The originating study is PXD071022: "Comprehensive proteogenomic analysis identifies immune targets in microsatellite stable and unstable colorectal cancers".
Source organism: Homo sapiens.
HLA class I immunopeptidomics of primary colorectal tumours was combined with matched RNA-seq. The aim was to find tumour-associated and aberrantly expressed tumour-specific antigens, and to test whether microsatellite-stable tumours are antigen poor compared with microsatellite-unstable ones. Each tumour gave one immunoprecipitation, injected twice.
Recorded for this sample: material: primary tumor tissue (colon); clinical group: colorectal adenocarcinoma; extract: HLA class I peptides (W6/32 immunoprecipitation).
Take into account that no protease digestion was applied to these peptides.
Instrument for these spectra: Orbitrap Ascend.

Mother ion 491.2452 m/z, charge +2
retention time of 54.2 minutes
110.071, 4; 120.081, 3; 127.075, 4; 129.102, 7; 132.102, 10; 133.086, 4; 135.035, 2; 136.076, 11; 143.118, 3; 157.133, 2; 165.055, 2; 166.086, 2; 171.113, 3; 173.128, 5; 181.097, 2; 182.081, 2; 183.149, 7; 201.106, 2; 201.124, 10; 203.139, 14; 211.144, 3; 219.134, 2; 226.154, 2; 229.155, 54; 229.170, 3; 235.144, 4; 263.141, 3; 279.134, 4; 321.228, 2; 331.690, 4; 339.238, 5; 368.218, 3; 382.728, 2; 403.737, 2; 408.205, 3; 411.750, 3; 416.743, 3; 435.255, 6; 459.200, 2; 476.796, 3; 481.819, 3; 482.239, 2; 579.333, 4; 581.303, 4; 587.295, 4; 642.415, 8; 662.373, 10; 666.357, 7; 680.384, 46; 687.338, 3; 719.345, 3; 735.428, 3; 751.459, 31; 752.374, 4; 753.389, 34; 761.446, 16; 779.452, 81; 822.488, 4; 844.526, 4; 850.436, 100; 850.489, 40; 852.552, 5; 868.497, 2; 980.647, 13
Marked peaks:
m/z 132.10: y1+
m/z 136.08: imm. Y
m/z 171.11: y2-H2O+
m/z 201.11: a2+
m/z 482.24: parent-H2O++
m/z 666.36: y6+
m/z 753.39: y7+
m/z 850.44: y8+
Hits:
- MPSSRAYGL [0.95]
Chemical formula: C42H68N12O13S
Calculated mass: 980.4750 Da
Mass error: +0.9 ppm
Species: Homo sapiens
Observed mass: 980.476 Da